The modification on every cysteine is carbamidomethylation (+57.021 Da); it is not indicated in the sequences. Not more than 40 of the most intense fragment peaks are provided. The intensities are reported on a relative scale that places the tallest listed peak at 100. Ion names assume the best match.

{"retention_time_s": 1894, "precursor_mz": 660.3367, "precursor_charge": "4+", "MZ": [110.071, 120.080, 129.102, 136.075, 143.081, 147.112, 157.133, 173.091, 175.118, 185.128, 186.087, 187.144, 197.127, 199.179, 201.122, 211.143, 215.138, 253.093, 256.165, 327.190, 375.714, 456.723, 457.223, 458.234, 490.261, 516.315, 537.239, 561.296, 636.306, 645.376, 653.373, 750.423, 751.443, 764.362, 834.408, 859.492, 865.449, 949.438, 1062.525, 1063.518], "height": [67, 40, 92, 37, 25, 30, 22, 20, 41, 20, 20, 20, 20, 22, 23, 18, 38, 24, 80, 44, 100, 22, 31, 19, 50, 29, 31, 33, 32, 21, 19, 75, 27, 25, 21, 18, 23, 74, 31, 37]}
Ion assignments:
- 110.071: immonium H
- 175.118: y1
- 253.093: b2
- 327.190: y5++
- 375.714: y6++
- 516.315: y4
- 537.239: b5
- 636.306: b6
- 653.373: y5
- 750.423: y6
- 764.362: b7
- 865.449: y7
Top candidate: HDGQVVQKGEEVVDGPVDPHDILR
Confidence: 90%
Other candidates: none in contention
Mods: none
Monoisotopic mass: 2637.3147 Da
Mass error: +1.1 ppm
Intensity explained: 36%
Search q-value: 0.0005
Neutral mass: 2637.318 Da
Stretches of unproven order: H1-D2, G3-V5, K8-V17, D21-L23

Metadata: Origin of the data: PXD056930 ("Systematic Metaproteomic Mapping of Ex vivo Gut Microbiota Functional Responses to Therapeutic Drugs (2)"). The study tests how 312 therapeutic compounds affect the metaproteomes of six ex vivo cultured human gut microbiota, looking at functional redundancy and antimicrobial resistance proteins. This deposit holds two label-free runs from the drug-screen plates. Ex vivo fecal microbiota cultured with drugs; proteins trypsin-digested; label-free nanoLC-MS/MS on C18 tip column, 1 h gradient, Orbitrap Exploris 480, DDA top-15 HCD. Digestion enzyme: trypsin. Instrument: Orbitrap Exploris 480 (fragmentation by HCD).